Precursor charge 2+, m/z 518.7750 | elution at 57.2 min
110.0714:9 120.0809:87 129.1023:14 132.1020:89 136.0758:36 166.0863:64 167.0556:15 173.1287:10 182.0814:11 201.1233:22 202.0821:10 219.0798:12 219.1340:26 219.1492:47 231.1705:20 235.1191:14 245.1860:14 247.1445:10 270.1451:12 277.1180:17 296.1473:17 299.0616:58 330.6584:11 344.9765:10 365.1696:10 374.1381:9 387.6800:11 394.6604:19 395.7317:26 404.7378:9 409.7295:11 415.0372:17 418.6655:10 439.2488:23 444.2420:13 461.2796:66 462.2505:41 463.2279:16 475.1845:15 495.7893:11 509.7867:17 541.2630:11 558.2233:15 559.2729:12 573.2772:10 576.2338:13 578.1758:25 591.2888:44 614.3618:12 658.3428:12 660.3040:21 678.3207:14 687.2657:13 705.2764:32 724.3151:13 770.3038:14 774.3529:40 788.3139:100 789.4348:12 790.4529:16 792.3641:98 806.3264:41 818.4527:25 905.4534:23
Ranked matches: {"HPDLQSNLL": "fairly confident, 85%", "NSKFNSNLL": "doubtful, 15%"}
Another sequence also explains some of the peaks.
Modifications: none; Elemental formula: C45H73N13O15; Theoretical neutral mass: 1035.5349 Da; Precursor error: +0.5 ppm; Share of listed intensity explained: 28%; Bonds covered: 6 of 8; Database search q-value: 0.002; Neutral mass: 1035.535 Da; Residues the ladder does not order: H1-P2, D3-L4
Ions assigned, assuming the first: 132.1020 = y1+ | 245.1860 = y2+ | 235.1191 = b2+ | 463.2279 = b4+ | 591.2888 = b5+ | 296.1473 = b5++ | 678.3207 = b6+ | 792.3641 = b7+ | 905.4534 = b8+ | 573.2772 = b5-H2O+ | 660.3040 = b6-H2O+ | 330.6584 = b6-H2O++ | 774.3529 = b7-H2O+ | 387.6800 = b7-H2O++ | 541.2630 = PDLQS internal | 110.0714 = Imm-H

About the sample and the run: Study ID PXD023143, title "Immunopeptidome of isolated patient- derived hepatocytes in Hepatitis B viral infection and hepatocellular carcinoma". The sample is from Homo sapiens. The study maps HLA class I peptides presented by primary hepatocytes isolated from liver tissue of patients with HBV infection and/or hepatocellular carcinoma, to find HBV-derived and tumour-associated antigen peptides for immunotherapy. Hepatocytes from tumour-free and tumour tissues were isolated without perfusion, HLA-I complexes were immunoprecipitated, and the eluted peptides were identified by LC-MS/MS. The sample: extract: HLA-I bound peptides (immunoprecipitation). Protease: none. Run on Orbitrap Fusion Lumos, fragmented with HCD.